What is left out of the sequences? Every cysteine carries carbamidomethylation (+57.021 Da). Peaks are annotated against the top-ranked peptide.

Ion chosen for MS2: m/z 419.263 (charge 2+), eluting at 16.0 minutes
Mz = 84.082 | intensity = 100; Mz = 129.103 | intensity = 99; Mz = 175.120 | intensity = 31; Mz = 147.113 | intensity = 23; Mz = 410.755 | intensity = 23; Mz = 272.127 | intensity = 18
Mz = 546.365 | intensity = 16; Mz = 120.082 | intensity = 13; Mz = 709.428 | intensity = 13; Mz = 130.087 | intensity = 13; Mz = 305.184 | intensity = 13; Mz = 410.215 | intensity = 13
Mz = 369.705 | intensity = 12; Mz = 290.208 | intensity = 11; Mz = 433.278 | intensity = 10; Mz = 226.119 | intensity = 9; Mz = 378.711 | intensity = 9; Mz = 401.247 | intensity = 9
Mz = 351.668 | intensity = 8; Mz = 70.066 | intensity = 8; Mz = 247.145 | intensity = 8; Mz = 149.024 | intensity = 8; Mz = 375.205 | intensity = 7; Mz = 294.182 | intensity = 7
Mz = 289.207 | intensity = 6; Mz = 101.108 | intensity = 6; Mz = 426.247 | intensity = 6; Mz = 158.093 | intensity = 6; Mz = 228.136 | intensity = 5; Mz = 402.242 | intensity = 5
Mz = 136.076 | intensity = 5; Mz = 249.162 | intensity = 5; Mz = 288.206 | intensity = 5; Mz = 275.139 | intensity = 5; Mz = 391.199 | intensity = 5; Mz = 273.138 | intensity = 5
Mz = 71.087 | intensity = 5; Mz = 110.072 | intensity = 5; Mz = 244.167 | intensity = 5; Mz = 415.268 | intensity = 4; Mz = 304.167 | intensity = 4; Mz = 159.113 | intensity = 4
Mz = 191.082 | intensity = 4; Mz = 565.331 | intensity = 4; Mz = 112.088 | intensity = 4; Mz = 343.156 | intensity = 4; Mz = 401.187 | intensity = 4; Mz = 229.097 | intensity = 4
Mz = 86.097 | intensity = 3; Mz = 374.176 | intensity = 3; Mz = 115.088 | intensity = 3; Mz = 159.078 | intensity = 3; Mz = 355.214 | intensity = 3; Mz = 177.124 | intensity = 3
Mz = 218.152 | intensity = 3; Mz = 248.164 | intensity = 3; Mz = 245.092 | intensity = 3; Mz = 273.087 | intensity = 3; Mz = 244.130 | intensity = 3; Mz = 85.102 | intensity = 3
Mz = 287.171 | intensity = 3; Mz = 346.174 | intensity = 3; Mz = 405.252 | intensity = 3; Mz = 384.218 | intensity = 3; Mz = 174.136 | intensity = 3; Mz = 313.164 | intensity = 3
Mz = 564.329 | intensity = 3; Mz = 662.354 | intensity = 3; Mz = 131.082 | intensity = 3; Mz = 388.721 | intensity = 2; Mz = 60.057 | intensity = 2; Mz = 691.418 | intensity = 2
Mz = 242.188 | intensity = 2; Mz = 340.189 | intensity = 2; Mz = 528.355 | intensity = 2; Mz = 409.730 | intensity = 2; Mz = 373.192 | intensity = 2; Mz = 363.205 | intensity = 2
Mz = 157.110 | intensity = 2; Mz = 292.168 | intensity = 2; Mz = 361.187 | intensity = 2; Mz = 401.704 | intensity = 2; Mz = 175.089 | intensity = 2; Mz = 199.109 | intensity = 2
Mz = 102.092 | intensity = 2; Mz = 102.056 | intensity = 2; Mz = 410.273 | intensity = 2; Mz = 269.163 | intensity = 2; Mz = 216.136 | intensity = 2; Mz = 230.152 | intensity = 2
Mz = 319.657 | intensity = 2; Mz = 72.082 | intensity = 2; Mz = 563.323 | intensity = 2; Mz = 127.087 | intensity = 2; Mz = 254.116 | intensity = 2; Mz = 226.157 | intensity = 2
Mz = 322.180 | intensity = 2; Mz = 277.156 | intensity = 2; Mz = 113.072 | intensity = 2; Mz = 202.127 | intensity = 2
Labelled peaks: {"Imm-K-NH3": 84.08, "y1-H2O": 129.10, "y1": 147.11, "precursor-NH3++": 410.76, "y5": 546.37, "y6": 709.43, "y1-NH3": 130.09, "y3": 305.18, "y4": 433.28, "a1": 101.11, "Imm-Y": 136.08, "b2-NH3": 275.14, "y4-H2O": 415.27, "Imm-L/I": 86.10, "y6++": 355.21, "y2": 248.16, "y3-H2O": 287.17, "b3": 405.25, "b6": 691.42, "y5-H2O": 528.36, "b2": 292.17, "y2-H2O": 230.15}
Peptide: KYIKGTK - firm
Modifications: none; Formula: C39H68N10O10; Theoretical neutral mass: 836.5120 Da; Explained intensity: 49%; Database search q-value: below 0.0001; From protein: Cytochrome c (CYC, D7FT78); Neutral mass: 836.511 Da

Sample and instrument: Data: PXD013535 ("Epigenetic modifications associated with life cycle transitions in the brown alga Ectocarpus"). Species sampled: Ectocarpus siliculosus. The sample: strain: Ec32; material: histones from isolated nuclei; extract: acid-extracted histones, SDS-PAGE gel band, protease digest. The sample was digested using trypsin. Fragment spectra were generated by HCD and measured on Q Exactive HF-X.